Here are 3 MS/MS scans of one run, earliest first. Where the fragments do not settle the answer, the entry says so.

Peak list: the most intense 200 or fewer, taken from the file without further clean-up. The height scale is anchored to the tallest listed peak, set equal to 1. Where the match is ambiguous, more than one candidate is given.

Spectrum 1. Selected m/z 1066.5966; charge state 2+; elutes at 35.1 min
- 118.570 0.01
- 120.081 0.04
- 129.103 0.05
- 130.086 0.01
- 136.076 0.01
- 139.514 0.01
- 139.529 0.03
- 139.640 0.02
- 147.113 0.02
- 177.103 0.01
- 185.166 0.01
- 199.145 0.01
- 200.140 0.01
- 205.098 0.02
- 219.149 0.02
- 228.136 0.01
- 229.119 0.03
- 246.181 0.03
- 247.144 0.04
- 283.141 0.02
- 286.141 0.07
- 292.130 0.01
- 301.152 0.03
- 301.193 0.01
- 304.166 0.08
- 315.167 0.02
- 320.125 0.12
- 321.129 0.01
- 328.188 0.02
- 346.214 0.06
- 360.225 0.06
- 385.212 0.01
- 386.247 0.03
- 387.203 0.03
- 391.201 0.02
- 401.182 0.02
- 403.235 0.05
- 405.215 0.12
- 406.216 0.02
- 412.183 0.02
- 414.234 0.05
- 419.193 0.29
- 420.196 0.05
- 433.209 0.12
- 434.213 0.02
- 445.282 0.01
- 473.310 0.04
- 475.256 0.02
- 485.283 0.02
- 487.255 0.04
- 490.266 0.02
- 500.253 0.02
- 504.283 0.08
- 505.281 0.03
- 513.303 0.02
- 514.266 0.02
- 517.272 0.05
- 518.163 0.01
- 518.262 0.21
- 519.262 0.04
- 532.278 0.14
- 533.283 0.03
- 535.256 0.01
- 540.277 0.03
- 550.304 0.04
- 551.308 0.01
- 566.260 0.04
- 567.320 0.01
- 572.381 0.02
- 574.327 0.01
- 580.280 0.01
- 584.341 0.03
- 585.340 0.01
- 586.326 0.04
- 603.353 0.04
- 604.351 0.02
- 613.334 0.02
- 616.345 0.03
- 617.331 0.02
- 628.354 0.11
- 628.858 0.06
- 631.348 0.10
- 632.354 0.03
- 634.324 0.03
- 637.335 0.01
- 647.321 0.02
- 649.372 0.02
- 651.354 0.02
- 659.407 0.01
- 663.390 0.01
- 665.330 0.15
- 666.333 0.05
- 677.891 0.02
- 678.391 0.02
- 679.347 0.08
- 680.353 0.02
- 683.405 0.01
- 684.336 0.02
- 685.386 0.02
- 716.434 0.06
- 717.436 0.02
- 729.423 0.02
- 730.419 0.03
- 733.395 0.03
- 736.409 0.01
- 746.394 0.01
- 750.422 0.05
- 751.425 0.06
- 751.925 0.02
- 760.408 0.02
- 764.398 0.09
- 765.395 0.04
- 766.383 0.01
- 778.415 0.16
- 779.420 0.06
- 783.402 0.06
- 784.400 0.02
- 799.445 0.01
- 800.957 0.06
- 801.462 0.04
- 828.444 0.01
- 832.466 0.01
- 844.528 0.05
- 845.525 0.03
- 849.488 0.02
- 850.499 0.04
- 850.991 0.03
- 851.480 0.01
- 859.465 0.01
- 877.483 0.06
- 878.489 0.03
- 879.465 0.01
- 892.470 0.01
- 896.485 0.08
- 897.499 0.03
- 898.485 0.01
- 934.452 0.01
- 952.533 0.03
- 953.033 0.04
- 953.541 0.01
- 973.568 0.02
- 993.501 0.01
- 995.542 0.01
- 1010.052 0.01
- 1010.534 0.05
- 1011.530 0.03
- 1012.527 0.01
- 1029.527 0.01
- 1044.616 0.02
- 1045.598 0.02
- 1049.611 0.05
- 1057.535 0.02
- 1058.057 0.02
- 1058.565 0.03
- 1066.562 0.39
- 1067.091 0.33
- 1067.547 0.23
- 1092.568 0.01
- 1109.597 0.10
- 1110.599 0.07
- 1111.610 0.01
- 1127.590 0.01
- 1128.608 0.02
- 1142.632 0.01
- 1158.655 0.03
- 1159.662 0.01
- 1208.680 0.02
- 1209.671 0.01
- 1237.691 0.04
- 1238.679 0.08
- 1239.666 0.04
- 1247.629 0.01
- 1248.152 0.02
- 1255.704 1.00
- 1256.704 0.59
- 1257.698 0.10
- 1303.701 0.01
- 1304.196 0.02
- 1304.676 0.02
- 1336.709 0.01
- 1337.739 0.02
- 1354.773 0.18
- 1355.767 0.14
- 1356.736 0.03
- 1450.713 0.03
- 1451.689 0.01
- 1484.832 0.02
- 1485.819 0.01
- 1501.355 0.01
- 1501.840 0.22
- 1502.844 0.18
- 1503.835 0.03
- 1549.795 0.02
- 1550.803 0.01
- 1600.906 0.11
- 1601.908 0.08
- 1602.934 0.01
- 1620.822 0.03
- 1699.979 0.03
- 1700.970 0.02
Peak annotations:
147.113	y(1) +K
246.181	y(2) +V
360.225	y(3) +N
473.310	y(4) +I
572.381	y(5) +V
659.407	y(6) +S
716.434	y(7) +G
844.528	y(8) +K
973.568	y(9) +E
1044.616	y(10) +A
1158.655	y(11) +N
1255.704	y(12) +P
628.354	y(12) 2+
1354.773	y(13) +V
677.891	y(13) 2+
1501.840	y(14) +F
751.425	y(14) 2+
1600.906	y(15) +V
800.957	y(15) 2+
1699.979	y(16) +V
850.499	y(16) 2+
952.533	y(18) 2+ +GF
1010.052	y(19) 2+ +D
229.119	b(2) +ID
286.141	b(3) +G
433.209	b(4) +F
532.278	b(5) +V
631.348	b(6) +V
778.415	b(7) +F
877.483	b(8) +V
129.103	y(1)-H2O
130.086	y(1)-NH3
1237.691	y(12)-H2O
1238.679	y(12)-NH3
1337.739	y(13)-NH3
514.266	b(5)-H2O
613.334	b(6)-H2O
760.408	b(7)-H2O
859.465	b(8)-H2O
405.215	a(4)
504.283	a(5)
603.353	a(6)
750.422	a(7)
849.488	a(8)
177.103	internal GF-CO
199.145	internal VV
200.140	internal IN-CO
205.098	internal GF
219.149	internal FV-CO
228.136	internal IN
247.144	internal FV
283.141	internal PNA
304.166	internal GFV
315.167	internal EKG
320.125	internal DGF
346.214	internal FVV
403.235	internal GFVV
412.183	internal PNAE
414.234	internal SVIN
419.193	internal DGFV
445.282	internal VVFV
540.277	internal PNAEK
120.081	immonium F
321.129	internal DGF M+1
406.216	a(4) M+1
420.196	internal DGFV M+1
434.213	b(4) M+1
505.281	a(5) M+1
533.283	b(5) M+1
604.351	a(6) M+1
628.858	y(12) 2+ M+1
632.354	b(6) M+1
678.391	y(13) 2+ M+1
717.436	y(7) M+1
751.925	y(14) 2+ M+1
779.420	b(7) M+1
801.462	y(15) 2+ M+1
845.525	y(8) M+1
878.489	b(8) M+1
953.033	y(18) 2+ M+1
953.541	y(18) 2+ M+2
1159.662	y(11) M+1
1256.704	y(12) M+1
1257.698	y(12) M+2
1355.767	y(13) M+1
1502.844	y(14) M+1
1503.835	y(14) M+2
1601.908	y(15) M+1
1700.970	y(16) M+1
Assignment: IDGFVVFVPNAEKGSVINVK
Chance of being right: 0.99
Calculated mass: 2131.1677 Da; Taxon: Methanococcus maripaludis

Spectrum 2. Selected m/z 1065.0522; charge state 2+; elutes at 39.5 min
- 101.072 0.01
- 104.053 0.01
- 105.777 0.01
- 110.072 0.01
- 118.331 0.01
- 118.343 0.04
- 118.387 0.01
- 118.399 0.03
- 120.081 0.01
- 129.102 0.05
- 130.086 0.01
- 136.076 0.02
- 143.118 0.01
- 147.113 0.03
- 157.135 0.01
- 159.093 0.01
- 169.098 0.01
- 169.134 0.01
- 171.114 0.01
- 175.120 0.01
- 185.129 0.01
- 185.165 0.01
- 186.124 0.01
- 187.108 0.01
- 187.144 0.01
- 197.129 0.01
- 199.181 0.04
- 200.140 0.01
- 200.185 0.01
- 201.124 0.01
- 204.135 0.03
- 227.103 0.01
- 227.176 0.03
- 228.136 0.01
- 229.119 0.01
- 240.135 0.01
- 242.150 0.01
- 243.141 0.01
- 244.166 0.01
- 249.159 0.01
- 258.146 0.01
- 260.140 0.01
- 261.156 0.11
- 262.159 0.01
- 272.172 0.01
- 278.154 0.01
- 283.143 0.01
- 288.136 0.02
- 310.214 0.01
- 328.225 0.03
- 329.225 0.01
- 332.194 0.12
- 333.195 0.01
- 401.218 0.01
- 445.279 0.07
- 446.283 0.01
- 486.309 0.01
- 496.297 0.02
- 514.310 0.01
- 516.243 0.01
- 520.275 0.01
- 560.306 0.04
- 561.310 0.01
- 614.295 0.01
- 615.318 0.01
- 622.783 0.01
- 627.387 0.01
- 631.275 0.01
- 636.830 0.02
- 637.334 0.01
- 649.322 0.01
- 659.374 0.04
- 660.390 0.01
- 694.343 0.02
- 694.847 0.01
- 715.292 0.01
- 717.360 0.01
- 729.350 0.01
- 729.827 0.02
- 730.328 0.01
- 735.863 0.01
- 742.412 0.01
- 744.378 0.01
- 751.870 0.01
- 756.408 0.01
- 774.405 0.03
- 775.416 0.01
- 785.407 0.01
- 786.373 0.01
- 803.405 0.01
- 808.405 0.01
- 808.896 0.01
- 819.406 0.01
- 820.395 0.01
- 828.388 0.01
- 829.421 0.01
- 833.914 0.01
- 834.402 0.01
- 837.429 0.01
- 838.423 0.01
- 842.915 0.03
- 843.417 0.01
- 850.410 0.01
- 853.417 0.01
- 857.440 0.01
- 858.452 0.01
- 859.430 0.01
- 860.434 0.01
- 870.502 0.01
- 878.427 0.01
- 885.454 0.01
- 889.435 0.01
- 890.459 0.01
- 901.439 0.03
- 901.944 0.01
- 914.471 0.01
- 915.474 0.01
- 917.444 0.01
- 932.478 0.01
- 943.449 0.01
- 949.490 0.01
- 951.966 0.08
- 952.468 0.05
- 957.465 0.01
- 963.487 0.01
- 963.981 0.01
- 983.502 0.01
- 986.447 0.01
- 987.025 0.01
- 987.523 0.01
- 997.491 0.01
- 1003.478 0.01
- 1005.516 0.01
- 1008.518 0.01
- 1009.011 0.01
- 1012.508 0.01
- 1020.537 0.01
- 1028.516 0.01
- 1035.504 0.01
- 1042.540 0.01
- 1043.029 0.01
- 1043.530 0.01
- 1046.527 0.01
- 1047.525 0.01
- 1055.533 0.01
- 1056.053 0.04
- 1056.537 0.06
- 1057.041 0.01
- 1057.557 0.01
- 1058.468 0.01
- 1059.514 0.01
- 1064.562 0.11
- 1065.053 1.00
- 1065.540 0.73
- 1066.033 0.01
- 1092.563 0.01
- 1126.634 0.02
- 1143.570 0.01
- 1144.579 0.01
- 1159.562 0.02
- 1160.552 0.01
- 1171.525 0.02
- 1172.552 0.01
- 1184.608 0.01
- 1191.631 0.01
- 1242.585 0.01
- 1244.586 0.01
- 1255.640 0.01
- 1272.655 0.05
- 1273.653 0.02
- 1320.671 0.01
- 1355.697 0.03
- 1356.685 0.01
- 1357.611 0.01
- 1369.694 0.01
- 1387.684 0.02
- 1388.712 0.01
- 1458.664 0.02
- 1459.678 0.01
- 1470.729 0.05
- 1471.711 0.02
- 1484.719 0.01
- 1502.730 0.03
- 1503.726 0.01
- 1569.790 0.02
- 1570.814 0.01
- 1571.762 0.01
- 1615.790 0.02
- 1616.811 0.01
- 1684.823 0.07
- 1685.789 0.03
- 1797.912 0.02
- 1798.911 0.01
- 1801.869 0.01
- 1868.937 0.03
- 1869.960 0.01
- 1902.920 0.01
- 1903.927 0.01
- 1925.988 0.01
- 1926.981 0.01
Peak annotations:
147.113	y(1) +K
204.135	y(2) +G
261.156	y(3) +G
332.194	y(4) +A
445.279	y(5) +I
560.306	y(6) +D
659.374	y(7) +V
774.405	y(8) +D
889.435	y(9) +D
1003.478	y(10) +N
1159.562	y(11) +R
1272.655	y(12) +L
636.830	y(12) 2+
1387.684	y(13) +D
694.343	y(13) 2+
1502.730	y(14) +D
751.870	y(14) 2+
1615.790	y(15) +L
808.405	y(15) 2+
1801.869	y(16) +W
901.439	y(16) 2+
1902.920	y(17) +T
951.966	y(17) 2+
1008.518	y(18) 2+ +I
227.176	b(2) +LI
328.225	b(3) +T
514.310	b(4) +W
627.387	b(5) +L
742.412	b(6) +D
857.440	b(7) +D
1126.634	b(9) +LR
1355.697	b(11) +ND
1470.729	b(12) +D
735.863	b(12) 2+
1569.790	b(13) +V
785.407	b(13) 2+
1684.823	b(14) +D
842.915	b(14) 2+
1797.912	b(15) +I
1868.937	b(16) +A
1925.988	b(17) +G
963.487	b(17) 2+
129.102	y(1)-H2O
130.086	y(1)-NH3
186.124	y(2)-H2O
187.108	y(2)-NH3
986.447	y(10)-NH3
1255.640	y(12)-NH3
1369.694	y(13)-H2O
1484.719	y(14)-H2O
943.449	y(17)-NH3 2+
310.214	b(3)-H2O
496.297	b(4)-H2O
833.914	b(14)-H2O 2+
834.402	b(14)-NH3 2+
890.459	b(15)-H2O 2+
983.502	b(18)-NH3 2+
199.181	a(2)
486.309	a(4)
1056.053	precursor-H2O 2+
1056.537	precursor-NH3 2+
1065.053	precursor 2+
157.135	internal IA-CO
185.129	internal IA
201.124	internal LD-CO
229.119	internal LD
242.150	internal IAG
260.140	internal TW-CO
288.136	internal TW
401.218	internal ITW
516.243	internal TWLD
159.093	immonium W
200.185	a(2) M+1
262.159	y(3) M+1
329.225	b(3) M+1
333.195	y(4) M+1
446.283	y(5) M+1
561.310	y(6) M+1
637.334	y(12) 2+ M+1
694.847	y(13) 2+ M+1
843.417	b(14) 2+ M+1
901.944	y(16) 2+ M+1
952.468	y(17) 2+ M+1
963.981	b(17) 2+ M+1
1009.011	y(18) 2+ M+1
1057.041	precursor-NH3 2+ M+1
1273.653	y(12) M+1
1503.726	y(14) M+1
1798.911	b(15) M+1
1903.927	y(17) M+1
1926.981	b(17) M+1
Assignment: LITWLDDLRNDDVDIAGGK
Chance of being right: 0.99
Calculated mass: 2128.0800 Da; Taxon: Methanococcus maripaludis

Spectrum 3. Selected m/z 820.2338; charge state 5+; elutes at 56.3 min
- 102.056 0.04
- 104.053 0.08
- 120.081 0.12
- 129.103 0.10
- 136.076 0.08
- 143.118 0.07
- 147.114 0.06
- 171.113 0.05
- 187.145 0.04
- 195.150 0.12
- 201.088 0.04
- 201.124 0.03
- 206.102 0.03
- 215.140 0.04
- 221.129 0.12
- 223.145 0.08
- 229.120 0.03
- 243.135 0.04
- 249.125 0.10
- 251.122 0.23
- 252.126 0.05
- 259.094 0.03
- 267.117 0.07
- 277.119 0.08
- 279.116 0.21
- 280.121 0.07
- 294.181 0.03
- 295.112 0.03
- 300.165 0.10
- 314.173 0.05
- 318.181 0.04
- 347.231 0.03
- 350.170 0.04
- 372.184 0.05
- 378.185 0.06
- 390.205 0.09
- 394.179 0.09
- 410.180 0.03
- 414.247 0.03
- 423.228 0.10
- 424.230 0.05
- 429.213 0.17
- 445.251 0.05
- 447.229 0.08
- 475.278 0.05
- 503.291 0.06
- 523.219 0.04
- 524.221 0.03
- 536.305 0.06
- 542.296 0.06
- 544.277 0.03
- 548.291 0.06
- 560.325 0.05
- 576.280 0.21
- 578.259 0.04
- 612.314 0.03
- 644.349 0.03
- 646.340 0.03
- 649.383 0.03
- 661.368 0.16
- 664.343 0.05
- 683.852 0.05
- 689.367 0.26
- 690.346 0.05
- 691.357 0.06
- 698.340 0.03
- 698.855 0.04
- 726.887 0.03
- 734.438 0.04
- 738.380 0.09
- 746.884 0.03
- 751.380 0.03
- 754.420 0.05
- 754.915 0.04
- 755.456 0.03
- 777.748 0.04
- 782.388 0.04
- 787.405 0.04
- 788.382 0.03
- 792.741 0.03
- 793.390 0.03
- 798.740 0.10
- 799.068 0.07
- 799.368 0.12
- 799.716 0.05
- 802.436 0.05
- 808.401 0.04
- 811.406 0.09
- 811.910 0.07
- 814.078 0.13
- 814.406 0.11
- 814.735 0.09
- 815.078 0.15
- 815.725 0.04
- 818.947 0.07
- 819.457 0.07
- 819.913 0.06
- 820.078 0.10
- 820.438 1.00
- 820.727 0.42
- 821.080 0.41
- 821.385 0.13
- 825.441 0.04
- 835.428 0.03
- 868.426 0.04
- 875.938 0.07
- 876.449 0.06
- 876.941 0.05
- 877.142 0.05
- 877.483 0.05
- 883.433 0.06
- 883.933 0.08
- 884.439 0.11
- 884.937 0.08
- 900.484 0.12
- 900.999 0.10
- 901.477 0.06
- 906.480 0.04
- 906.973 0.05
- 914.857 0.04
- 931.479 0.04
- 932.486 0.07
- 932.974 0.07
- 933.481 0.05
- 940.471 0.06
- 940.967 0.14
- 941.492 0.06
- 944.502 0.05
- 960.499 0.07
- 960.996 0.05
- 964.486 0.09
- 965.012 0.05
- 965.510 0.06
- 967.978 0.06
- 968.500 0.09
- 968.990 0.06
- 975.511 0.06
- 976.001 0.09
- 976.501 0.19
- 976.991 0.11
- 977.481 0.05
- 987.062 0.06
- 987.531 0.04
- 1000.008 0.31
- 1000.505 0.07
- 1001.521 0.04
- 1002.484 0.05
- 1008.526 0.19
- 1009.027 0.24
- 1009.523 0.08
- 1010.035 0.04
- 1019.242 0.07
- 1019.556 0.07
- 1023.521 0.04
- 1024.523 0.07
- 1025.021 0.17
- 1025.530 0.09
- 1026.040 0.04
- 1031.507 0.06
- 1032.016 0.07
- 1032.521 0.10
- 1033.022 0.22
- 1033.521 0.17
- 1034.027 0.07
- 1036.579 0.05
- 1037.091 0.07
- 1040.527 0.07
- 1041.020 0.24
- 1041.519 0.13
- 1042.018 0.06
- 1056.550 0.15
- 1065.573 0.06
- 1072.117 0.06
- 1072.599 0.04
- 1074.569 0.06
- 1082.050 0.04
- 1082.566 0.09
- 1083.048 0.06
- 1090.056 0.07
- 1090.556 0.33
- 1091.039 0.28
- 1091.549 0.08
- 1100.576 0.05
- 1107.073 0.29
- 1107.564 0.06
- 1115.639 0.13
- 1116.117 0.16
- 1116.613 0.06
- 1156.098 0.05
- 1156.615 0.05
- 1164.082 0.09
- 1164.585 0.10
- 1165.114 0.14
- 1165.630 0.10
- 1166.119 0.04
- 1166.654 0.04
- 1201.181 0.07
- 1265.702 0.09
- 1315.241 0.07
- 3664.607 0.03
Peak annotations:
503.291	y(13) 3+
900.484	y(15) 2+ +YE
965.012	y(16) 2+ +E
1008.526	y(17) 2+ +S
1100.576	y(19) 2+ +AL
1165.114	y(20) 2+ +E
171.113	b(2) +GI
318.181	b(3) +F
447.229	b(4) +E
544.277	b(5) +P
664.343	b(12) 2+
835.428	b(15) 2+ +ENV
1000.008	y(17)-NH3 2+
1056.550	y(18)-NH3 2+
1156.098	y(20)-H2O 2+
1156.615	y(20)-NH3 2+
300.165	b(3)-H2O
429.213	b(4)-H2O
883.433	b(8)-NH3
875.938	b(16)-H2O 2+
940.471	b(17)-H2O 2+
940.967	b(17)-NH3 2+
976.001	b(18)-H2O 2+
976.501	b(18)-NH3 2+
1032.521	b(19)-H2O 2+
1033.022	b(19)-NH3 2+
143.118	a(2)
314.173	internal EAL
390.205	internal IFE
102.056	immonium E
120.081	immonium F
136.076	immonium Y
965.510	y(16) 2+ M+1
1000.505	y(17)-NH3 2+ M+1
1009.027	y(17) 2+ M+1
1009.523	y(17) 2+ M+2
1033.521	b(19)-NH3 2+ M+1
1034.027	b(19)-NH3 2+ M+2
Assignment: GIFEPENIEKVAENVVEALSEYEFDSFLVGTKLPKR
Chance of being right: 0.60
Could also be: none of these, 0.40

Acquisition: Species in the dataset: Nitratidesulfovibrio vulgaris str. Hildenborough and Methanococcus maripaludis S2. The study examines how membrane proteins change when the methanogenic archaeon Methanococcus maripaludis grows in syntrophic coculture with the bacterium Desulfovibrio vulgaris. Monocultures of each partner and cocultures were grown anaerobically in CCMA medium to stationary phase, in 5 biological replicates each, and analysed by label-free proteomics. Recorded for this sample: treatment: monoculture; material: whole cells; medium: CCMA medium, anaerobic, 37 °C; time: stationary phase. Digestion enzyme: trypsin. These are HCD spectra acquired on Orbitrap Exploris 480.